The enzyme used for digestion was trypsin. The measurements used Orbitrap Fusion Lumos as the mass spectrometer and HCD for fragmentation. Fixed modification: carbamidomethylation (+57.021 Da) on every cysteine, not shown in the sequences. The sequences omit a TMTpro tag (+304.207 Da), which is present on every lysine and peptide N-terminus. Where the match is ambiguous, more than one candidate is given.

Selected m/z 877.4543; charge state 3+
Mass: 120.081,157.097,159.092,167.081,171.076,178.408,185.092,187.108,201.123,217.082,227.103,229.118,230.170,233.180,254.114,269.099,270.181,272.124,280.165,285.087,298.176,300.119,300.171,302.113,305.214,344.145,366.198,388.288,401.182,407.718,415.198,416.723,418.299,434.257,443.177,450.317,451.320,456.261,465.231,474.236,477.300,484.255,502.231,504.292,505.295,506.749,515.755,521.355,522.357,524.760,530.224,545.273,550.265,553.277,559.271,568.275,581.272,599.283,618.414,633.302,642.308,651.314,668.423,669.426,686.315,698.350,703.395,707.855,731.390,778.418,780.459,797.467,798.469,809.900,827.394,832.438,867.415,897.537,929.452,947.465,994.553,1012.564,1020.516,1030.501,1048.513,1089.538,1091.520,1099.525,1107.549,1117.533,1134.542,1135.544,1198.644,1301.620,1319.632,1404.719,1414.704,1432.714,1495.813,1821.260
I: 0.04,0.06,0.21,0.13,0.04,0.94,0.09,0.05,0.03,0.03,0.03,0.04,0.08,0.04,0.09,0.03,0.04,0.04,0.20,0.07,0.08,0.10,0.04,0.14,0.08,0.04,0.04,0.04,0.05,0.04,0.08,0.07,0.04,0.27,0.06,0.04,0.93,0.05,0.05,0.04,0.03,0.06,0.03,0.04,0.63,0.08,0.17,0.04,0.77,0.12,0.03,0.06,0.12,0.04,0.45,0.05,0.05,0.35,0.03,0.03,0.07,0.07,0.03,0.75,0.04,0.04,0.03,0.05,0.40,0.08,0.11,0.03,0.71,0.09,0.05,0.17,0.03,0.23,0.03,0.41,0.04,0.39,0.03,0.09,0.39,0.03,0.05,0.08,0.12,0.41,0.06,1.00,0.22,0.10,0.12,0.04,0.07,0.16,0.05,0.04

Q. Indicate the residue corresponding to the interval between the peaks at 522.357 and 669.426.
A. For a gap of 147.069, the match is phenylalanine (F), with residue mass 147.068.

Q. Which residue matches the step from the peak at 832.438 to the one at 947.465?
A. Delta = 115.027; match: aspartate (D) (residue mass 115.027).

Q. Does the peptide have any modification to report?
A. None to report.

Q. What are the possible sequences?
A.
  EAPETDTSPSLWDVEFAK | very strong

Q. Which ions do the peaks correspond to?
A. immonium F = 120.081 | int(SP-CO) = 157.097 | immonium W = 159.092 | int(SP-H2O) = 167.081 | int(SP) = 185.092 | int(SL) = 201.123 | int(TD) = 217.082 | int(PE) = 227.103 | int(VE) = 229.118 | int(SPS-H2O) = 254.114 | int(SPS) = 272.124 | int(PSL-H2O) = 280.165 | int(PSL) = 298.176 | int(LW) = 300.171 | int(WD) = 302.113 | intact tag = 305.214 | int(DVE) = 344.145 | int(WDV) = 401.182 | int(LWD) = 415.198 | b1 = 434.257 | int(PETD) = 443.177 | y1 = 451.320 | a2 = 477.300 | int(PSLW) = 484.255 | int(SLWD) = 502.231 | b2 = 505.295 | y2 = 522.357 | int(WDVE) = 530.224 | int(PSLWD) = 599.283 | y3 = 669.426 | int(PSLWDV) = 698.350 | a4 = 703.395 | b4 = 731.390 | y4-H2O = 780.459 | y4 = 798.469 | b5 = 832.438 | y5 = 897.537 | b6-H2O = 929.452 | b6 = 947.465 | y6-H2O = 994.553 | y6 = 1012.564 | a7 = 1020.516 | b7-H2O = 1030.501 | b7 = 1048.513 | a8 = 1107.549 | b8-H2O = 1117.533 | b8 = 1135.544 | y7 = 1198.644 | b10-H2O = 1301.620 | b10 = 1319.632 | a11 = 1404.719 | b11-H2O = 1414.704 | b11 = 1432.714 | y10 = 1495.813

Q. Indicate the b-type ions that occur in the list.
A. b1, b2, b4, b5, b6, b7, b8, b10 and b11.

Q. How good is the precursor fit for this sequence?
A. theoretical_mz=877.4542; error=+0.1 ppm.

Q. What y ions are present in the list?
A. y1, y2, y3, y4, y5, y6, y7 and y10.

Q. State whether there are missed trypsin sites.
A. It has none.